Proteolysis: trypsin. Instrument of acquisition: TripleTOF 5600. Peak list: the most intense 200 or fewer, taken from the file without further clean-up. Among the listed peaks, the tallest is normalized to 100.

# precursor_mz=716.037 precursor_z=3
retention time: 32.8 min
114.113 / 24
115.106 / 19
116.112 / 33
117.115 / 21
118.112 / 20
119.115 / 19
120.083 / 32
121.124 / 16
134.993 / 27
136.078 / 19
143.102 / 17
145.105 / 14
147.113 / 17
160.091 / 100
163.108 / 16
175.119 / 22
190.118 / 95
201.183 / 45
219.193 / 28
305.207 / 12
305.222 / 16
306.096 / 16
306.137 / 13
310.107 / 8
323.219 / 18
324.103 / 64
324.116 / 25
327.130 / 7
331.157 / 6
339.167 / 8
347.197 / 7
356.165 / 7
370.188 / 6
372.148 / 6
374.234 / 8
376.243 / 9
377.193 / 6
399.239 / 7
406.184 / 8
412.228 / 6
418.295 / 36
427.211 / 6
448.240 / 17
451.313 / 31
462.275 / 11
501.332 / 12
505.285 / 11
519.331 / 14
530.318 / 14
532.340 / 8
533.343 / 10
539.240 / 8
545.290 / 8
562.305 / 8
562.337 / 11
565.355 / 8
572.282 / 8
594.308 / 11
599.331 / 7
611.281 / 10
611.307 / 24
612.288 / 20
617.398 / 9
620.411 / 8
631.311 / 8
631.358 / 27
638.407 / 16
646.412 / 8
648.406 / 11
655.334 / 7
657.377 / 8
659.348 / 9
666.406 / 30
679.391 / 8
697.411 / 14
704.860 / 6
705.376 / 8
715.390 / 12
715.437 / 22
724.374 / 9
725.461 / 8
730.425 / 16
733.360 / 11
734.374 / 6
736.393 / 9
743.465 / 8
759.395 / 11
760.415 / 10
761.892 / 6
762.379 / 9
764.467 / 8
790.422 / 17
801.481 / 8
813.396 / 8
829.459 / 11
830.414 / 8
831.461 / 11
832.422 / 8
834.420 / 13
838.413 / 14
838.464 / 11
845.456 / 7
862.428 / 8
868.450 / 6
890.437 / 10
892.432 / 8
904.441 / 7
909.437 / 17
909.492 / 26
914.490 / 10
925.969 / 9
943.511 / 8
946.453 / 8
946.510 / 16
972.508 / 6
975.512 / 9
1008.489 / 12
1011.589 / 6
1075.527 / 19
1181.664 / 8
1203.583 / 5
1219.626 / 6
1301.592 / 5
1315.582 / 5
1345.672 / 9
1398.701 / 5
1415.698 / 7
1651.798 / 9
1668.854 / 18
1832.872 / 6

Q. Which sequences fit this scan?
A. [+304.2054]-LTFYNQEDTVTNQLR
Assignment confidence: very high

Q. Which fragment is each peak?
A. 114.113 (reporter); 115.106 (reporter); 116.112 (reporter); 117.115 (reporter); 118.112 (reporter); 119.115 (reporter); 136.078 (immonium Y); 175.119 (y1); 399.239 (y3-NH3); 418.295 (b1); 501.332 (b2-H2O); 631.358 (y5); 638.407 (a3); 648.406 (b3-H2O); 666.406 (b3); 730.425 (y6); 801.481 (a4); 829.459 (b4); 831.461 (y7); 943.511 (b5); 946.510 (y8); 1075.527 (y9); 1203.583 (y10); 1398.701 (b9-H2O)

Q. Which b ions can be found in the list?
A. b1, b3, b4 and b5.

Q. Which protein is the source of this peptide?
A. PI-PLC X domain-containing protein (Ahy_A01g003646, A0A445ETH0), residues 114 to 128; it is shared, with other genes numbering 3.